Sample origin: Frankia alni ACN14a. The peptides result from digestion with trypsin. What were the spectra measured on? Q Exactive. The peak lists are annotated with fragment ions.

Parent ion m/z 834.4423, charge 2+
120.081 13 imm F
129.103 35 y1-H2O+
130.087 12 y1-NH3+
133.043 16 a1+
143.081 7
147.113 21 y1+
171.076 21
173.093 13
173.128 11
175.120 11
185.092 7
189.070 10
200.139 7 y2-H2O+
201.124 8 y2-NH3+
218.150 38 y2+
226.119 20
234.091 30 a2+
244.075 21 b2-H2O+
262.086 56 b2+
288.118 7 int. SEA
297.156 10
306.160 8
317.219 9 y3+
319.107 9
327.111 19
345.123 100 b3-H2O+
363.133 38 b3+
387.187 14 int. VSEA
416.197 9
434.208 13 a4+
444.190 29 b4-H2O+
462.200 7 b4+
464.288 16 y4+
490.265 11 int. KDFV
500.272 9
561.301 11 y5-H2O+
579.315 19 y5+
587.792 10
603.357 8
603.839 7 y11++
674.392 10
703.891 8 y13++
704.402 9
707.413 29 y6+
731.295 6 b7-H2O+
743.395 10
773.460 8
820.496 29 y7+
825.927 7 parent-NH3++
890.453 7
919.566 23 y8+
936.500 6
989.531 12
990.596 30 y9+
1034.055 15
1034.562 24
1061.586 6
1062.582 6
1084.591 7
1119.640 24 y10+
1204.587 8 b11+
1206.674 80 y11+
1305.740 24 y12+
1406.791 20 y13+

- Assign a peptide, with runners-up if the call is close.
  C[Carbamidomethyl]TTVSEAVIKDFVAK [90%]

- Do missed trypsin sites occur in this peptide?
  No cut occurred after K10, so the count is 1.

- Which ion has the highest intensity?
  The ion observed at m/z 345.123 is b3-H2O+. It represents the first 3 residues (CTT), charge 1+ after loss of water.

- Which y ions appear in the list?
  y1, y2, y3, y4, y5, y6, y7, y8, y9, y10, y11, y12 and y13.

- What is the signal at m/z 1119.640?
  The identity of the m/z 1119.640 peak is y10+: the last 10 residues (EAVIKDFVAK), charge 1+.